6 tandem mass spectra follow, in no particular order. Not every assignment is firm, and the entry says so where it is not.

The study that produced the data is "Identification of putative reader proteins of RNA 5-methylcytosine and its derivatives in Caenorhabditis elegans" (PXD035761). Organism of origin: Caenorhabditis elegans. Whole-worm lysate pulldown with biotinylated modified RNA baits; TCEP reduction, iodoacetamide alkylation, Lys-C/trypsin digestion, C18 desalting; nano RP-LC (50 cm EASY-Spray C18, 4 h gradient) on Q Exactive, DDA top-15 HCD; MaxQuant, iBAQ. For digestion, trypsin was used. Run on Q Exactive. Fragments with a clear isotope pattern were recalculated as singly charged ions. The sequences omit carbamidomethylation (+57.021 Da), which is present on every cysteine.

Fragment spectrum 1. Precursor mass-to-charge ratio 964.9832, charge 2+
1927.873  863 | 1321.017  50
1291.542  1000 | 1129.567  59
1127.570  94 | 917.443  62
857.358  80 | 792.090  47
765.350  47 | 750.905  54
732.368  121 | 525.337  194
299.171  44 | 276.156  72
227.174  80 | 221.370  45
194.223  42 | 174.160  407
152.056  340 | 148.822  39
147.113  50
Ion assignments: {"147.113": "y1", "227.174": "b2", "299.171": "int AQV", "525.337": "b5", "1291.542": "y11"}
Peptide: LLAQVIPDADDQEWSTK
Chance of being right: 0.90
Could also be: none found
Modifications: none
Precursor error: -0.5 ppm
Bond coverage: 4 of 16
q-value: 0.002
Source protein: Calpain-5 (tra-3, Q22036)
Precursor neutral mass: 1927.952 Da

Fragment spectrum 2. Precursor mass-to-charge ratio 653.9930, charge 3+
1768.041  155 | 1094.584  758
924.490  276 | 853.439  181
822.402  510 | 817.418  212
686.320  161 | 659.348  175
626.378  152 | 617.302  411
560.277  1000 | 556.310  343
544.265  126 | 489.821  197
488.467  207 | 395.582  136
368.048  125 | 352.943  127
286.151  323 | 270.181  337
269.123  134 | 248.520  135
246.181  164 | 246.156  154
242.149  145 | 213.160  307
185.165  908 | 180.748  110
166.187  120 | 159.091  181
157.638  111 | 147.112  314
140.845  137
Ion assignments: {"147.112": "y1", "246.181": "y2", "269.123": "b2-NH3", "286.151": "b2", "556.310": "y4", "617.302": "b5"}
Peptide: ERPAYCVSDNLVFYVK
Chance of being right: 0.90
Could also be: none found
Modifications: only the fixed ones
Precursor error: +0.6 ppm
Bond coverage: 5 of 15
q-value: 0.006
Source protein: Coatomer subunit alpha (copa-1, Q9N4H7)
Precursor neutral mass: 1958.957 Da

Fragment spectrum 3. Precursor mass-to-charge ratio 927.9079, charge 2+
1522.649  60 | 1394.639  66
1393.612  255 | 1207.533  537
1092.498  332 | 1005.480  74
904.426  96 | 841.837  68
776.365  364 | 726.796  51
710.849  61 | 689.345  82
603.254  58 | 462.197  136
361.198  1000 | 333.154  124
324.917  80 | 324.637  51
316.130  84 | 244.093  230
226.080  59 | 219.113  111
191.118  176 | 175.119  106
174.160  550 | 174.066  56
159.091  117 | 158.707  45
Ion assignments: {"159.091": "W immonium", "175.119": "y1", "191.118": "a2", "219.113": "b2", "226.080": "int NE-H2O", "244.093": "int NE", "316.130": "b3-NH3", "333.154": "b3", "361.198": "y2", "462.197": "b4", "689.345": "y6", "776.365": "y7", "904.426": "y8", "1005.480": "y9", "1092.498": "y10", "1207.533": "y11", "1393.612": "y12", "1522.649": "y13"}
Peptide: AFNEWDSTQSGGVDWR
Chance of being right: 0.99
Could also be: none found
Modifications: none
Precursor error: +2.3 ppm
Bond coverage: 11 of 15
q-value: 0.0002
Source protein: Eukaryotic translation initiation factor 3 subunit D (eif-3.D, P30642)
Precursor neutral mass: 1853.801 Da

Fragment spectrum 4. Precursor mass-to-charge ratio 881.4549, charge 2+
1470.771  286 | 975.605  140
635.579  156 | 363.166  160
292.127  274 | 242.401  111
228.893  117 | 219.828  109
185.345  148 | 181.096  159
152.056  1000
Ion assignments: {"292.127": "b2", "363.166": "b3", "1470.771": "y13"}
Peptide: YQALNVEGEIDELLR
Chance of being right: 0.60
Could also be: none found
Precursor neutral mass: 1760.895 Da

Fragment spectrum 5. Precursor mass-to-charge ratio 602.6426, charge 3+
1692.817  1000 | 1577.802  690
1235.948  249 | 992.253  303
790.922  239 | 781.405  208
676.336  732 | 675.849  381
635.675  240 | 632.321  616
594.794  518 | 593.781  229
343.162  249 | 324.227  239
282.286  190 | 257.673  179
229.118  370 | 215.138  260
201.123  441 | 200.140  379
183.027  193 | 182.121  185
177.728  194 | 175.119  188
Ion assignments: {"175.119": "y1", "201.123": "a2", "229.118": "b2", "343.162": "b3", "632.321": "y10 2+", "675.849": "y11 2+", "1577.802": "y13", "1692.817": "y14"}
Peptide: IDNLSYQTTPNDLRR
Chance of being right: 0.90
Could also be: none found
Modifications: none
Precursor error: -0.4 ppm
Bond coverage: 6 of 14
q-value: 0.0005
Source protein: Probable splicing factor, arginine/serine-rich 4 (rsp-4, Q09511)
Precursor neutral mass: 1804.906 Da

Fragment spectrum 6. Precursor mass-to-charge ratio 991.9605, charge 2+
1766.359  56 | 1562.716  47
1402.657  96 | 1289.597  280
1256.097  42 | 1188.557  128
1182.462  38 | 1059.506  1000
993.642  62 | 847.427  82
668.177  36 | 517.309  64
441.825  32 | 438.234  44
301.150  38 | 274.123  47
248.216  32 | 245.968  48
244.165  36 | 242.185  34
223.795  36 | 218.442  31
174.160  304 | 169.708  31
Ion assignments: {"274.123": "int CL", "517.309": "y5", "847.427": "y9", "1059.506": "y11", "1188.557": "y12", "1289.597": "y13", "1562.716": "y15"}
Peptide: LGSYCLTEPDAGSDAASIR
Chance of being right: 0.90
Could also be: none found
Modifications: only the fixed ones
Precursor error: +0.7 ppm
Bond coverage: 6 of 18
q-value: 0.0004
Source protein: Isobutyryl-CoA dehydrogenase, mitochondrial (acdh-9, Q95YB2)
Precursor neutral mass: 1981.906 Da